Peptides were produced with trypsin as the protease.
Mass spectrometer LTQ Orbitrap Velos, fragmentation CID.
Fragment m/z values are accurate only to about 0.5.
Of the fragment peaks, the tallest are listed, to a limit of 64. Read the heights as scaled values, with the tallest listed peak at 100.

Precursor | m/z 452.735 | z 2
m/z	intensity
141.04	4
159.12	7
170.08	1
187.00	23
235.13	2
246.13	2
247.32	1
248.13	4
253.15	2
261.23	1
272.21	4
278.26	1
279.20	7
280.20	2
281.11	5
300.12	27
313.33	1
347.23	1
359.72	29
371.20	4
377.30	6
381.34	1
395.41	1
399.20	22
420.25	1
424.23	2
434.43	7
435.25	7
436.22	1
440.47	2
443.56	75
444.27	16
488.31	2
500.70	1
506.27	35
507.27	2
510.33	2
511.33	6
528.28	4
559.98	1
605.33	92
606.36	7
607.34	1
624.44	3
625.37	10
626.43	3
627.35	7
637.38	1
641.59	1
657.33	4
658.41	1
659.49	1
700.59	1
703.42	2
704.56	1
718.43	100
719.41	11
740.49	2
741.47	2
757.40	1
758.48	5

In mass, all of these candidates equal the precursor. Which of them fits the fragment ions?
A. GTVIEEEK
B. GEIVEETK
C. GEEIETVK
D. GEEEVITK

B fits best. b and y ions with a match: 5 for A, 14 for B, 8 for C and 7 for D.

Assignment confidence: secure, 99%
Peak labels:
- 248.13: y2+
- 377.30: y3+
- 506.27: y4+
- 605.33: y5+
- 718.43: y6+
- 359.72: y6++
- 424.23: y7++
- 187.00: b2+
- 300.12: b3+
- 399.20: b4+
- 528.28: b5+
- 657.33: b6+
- 758.48: b7+
- 488.31: y4-H2O+
- 159.12: a2+
- 272.21: a3+
- 371.20: a4+
- 443.56: precursor-H2O++
- 507.27: y4+ iso1
- 606.36: y5+ iso1
- 658.41: b6+ iso1
- 719.41: y6+ iso1